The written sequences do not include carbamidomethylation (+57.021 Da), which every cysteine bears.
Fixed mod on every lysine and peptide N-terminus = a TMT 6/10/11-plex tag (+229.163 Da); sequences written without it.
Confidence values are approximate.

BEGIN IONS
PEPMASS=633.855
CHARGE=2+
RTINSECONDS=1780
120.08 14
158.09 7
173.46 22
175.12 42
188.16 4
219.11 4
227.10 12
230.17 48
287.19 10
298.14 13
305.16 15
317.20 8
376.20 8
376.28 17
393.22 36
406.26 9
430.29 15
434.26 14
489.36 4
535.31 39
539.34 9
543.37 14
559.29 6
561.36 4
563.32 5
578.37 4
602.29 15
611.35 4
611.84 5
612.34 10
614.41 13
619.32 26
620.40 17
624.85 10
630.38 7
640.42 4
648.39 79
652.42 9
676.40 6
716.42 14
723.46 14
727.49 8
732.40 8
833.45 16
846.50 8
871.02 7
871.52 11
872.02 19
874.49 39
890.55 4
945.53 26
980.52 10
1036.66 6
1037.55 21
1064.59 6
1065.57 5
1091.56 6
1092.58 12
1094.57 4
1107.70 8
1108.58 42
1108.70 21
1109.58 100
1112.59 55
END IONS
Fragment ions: y1+ +R at 175.12; y3+ +AF at 393.22; y5+ +PE at 619.32; y6+ +I at 732.40; y7+ +T at 833.45; y8+ +F at 980.52; b1+ +G at 287.19; b2+ +F at 434.26; b3+ +T at 535.31; b4+ +I at 648.39; b6+ +PE at 874.49; b7+ +A at 945.53; y1-NH3+ at 158.09; y2-NH3+ at 305.16; y3-NH3+ at 376.20; y5-NH3+ at 602.29; b4-H2O+ at 630.38; a2+ at 406.26; a4+ at 620.40; a6+ at 846.50; parent-H2O++ at 624.85; int(AF) at 219.11; int(PE) at 227.10; int(PEA) at 298.14; imm. F at 120.08; tag ion at 230.17
Peptide candidates:
1) GFTIPEAFR (high)
PTMs: only the fixed ones | Elemental formula: C57[13C]4H92N13[15N]O15 | Calculated monoisotopic mass: 1265.6971 Da | Share of listed intensity explained: 50% | Bond coverage: 7 of 8 | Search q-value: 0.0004 | Protein match: Chloride intracellular channel protein 1 (CLIC1, O00299) | Position in protein: 196-204 | Taxon: Homo sapiens | Measured neutral mass: 1265.695 Da | Residues the ladder does not order: P5-E6

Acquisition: Organism: Homo sapiens. The study asks why semen from a short ejaculatory abstinence gives better sperm quality and IVF outcomes. Normal men gave a semen sample after 3–7 days of abstinence and a second one after 1–3 hours, and sperm proteomes and protein lysine modifications were compared between the two abstinence periods. Experimental condition: material: sperm from semen; clinical group: normal. Digestion was done with trypsin. Spectra were acquired by HCD fragmentation; the instrument was Orbitrap Fusion.